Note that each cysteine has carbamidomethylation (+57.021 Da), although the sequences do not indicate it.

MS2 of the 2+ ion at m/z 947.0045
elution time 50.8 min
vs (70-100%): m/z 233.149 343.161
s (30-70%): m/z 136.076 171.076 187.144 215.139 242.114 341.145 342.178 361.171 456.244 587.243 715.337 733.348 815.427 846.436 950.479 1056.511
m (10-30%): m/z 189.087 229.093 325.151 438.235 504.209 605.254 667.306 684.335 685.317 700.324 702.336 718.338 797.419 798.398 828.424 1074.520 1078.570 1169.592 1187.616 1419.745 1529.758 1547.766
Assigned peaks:
y2	233.149
y9	950.479
y10	1078.570
y13	1419.745
b2	189.087
b4	361.171
b7	702.336
b8	815.427
b15	1547.766
y2-H2O	215.139
b2-H2O	171.076
b3-H2O	242.114
b4-H2O	343.161
b5-H2O	456.244
b7-H2O	684.335
b7-NH3	685.317
b8-H2O	797.419
b8-NH3	798.398
b15-H2O	1529.758
NN internal	229.093
PGAD internal	341.145
INN internal	342.178
PGADY internal	504.209
PGADYT internal	605.254
imm Y	136.076
Plausible peptides:
#1 STATINNIKPGADYTITL [fairly high, 90%]
Elemental formula: C83H137N21O29
Intensity explained: 69%
Protein's organism: Mus musculus
Stretches of unproven order: S1-T2, A3-T4, P10-T15, T17-L18

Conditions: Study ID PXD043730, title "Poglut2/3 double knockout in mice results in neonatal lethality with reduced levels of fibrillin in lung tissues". In terms of species, the sample is from Mus musculus. Enzymatic digestion was performed using trypsin. Spectra were acquired by HCD fragmentation; the instrument was Q Exactive.